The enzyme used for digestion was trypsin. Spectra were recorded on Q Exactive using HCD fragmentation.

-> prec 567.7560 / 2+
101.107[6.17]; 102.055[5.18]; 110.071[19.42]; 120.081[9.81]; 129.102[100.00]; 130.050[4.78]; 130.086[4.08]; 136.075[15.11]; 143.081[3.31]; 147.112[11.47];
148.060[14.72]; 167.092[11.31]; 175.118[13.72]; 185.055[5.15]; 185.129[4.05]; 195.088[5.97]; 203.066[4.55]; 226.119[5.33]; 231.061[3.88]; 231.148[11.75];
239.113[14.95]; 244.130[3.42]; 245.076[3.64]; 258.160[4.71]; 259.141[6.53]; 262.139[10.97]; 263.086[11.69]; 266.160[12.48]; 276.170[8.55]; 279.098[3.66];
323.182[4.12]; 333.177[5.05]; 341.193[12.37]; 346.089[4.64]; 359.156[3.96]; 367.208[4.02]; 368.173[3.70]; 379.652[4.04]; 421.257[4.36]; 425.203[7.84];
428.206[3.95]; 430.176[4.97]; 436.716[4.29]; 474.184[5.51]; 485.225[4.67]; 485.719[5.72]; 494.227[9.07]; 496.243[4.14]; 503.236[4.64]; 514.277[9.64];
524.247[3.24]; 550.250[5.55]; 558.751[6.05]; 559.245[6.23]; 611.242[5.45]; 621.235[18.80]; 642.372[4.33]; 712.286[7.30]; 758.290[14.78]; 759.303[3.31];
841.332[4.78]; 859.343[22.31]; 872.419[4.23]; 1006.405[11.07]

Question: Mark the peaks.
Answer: y(7) = 859.343; immonium H = 110.071; y(5) = 621.235; int(TH) = 239.113; y(6) = 758.290; y(1) = 148.060; int(HK) = 266.160; y(2) = 263.086; y(8) = 1006.405; immonium F = 120.081; b(4) = 514.277; b(8)++ = 494.227; b(2) = 276.170; b(2)-NH3 = 259.141; precursor-NH3++ = 559.245; a(1) = 101.107; precursor-H2O++ = 558.751; b(8)-NH3++ = 485.719; int(KDDD) = 474.184; immonium E = 102.055; y(7)++ = 430.176; y(7)-H2O = 841.332; y(1)-H2O = 130.050; b(2)-H2O = 258.160; b(8)-H2O++ = 485.225; int(DDD) = 346.089; int(DD-CO) = 203.066; b(5) = 642.372; b(7)++ = 436.716; b(7) = 872.419; y(6)++ = 379.652; int(THK) = 367.208; int(KDD) = 359.156; b(7)-NH3++ = 428.206; int(DD) = 231.061; y(2)-H2O = 245.076; int(KD) = 244.130

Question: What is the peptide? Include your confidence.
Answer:
1) KFTHKDDDE (0.99)

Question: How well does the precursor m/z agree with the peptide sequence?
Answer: Using the theoretical m/z of 567.7567, one obtains an error of -1.3 ppm.